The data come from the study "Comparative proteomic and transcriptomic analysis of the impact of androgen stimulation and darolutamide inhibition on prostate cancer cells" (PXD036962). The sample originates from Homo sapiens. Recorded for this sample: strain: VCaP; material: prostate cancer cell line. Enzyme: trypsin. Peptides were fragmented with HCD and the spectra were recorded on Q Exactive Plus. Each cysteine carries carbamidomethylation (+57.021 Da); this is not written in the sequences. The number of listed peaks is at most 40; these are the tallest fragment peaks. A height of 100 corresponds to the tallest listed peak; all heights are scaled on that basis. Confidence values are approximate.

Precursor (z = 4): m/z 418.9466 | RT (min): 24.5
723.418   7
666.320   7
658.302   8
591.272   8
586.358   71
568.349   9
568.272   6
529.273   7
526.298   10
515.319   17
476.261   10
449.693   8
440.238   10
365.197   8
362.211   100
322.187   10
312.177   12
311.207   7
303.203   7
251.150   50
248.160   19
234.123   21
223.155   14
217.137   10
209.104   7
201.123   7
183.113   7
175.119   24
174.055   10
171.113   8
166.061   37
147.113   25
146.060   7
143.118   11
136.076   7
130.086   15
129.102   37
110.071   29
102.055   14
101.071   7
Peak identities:
175.119	y1 +R
312.177	y2 +H
440.238	y3 +Q
658.302	y4 +W(+31.99)
529.273	b4
449.693	y6-H2O++
101.071	Q immonium
102.055	E immonium
110.071	H immonium
Proposed sequence: RKEDEVEEW(+31.99)QHR - 40%
Observed mass: 1671.757 Da